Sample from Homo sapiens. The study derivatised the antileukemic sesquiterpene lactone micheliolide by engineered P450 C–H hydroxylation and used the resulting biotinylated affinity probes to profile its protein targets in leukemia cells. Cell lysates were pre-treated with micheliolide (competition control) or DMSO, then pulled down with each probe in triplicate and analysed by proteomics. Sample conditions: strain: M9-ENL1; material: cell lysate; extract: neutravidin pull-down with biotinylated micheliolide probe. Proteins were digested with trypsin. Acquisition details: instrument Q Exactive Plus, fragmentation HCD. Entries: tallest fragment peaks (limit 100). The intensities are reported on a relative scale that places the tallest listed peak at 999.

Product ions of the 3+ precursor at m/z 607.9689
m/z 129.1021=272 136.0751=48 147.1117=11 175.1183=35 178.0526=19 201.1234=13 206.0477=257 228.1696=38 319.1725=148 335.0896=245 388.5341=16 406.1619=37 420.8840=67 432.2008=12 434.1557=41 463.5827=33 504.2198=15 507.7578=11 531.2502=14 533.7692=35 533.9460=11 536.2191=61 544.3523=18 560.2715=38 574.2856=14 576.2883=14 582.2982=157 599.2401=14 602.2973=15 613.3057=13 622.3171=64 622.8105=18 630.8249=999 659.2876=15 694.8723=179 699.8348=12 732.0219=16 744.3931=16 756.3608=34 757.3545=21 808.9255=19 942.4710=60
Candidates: no peptide assigned
Precursor neutral mass: 1820.885 Da